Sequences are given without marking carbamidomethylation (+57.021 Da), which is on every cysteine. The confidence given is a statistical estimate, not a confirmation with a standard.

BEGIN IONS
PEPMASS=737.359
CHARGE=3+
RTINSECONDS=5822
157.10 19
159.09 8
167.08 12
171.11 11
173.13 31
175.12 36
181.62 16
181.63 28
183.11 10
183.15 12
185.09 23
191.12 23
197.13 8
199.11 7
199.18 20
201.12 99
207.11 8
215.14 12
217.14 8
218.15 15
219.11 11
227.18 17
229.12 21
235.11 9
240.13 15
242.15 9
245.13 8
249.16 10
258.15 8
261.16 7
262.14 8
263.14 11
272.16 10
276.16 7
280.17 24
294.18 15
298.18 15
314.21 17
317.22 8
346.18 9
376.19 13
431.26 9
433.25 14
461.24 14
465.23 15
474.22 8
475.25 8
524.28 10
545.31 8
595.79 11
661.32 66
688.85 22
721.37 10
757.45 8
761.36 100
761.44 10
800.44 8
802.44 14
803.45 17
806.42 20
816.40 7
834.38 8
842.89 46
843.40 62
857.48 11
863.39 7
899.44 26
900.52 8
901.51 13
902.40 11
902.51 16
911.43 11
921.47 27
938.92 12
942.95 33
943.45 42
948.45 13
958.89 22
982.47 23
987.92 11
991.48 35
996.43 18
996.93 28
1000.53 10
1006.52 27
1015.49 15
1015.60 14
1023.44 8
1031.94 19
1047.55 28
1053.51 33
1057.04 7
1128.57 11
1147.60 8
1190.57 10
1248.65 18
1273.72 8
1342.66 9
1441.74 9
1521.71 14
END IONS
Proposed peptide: DLPSLYPSFHAASDMFNVAK
Reliability: 0.99
Modified residues: none
Monoisotopic mass: 2209.0514 Da
Matched intensity: 40%
Backbone bonds with an ion: 12 of 19
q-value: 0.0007
Residues the ladder does not order: D1-L2, P7-F9, S13-F16, A19-K20
Peak assignments: y2 = 218.15, y3 = 317.22, y4 = 431.26, y8 = 911.43, y9 = 982.47, y10 = 1053.51, y11 = 1190.57, y11++ = 595.79, y14 = 1521.71, y14++ = 761.36, y15++ = 842.89, y16++ = 899.44, y17++ = 942.95, y18++ = 991.48, y18+++ = 661.32, b2 = 229.12, y15-NH3++ = 834.38, b17-NH3++ = 938.92, a2 = 201.12, a3 = 298.18, internal PSLY = 461.24, y15++ M+1 = 843.40, y17++ M+1 = 943.45

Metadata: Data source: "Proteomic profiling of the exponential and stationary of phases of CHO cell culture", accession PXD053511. Derived from Cricetulus griseus. Recorded for this sample: strain: CHO-K1GS (non-antibody producing); material: cell pellet; medium: CD FortiCHO with 4 mM L-glutamine; treatment: cycloheximide before harvest; dose: 100 µg/ml for 5 min; time: 96 h (exponential phase). Digestion: trypsin. Fragmentation: HCD; instrument: Orbitrap Eclipse.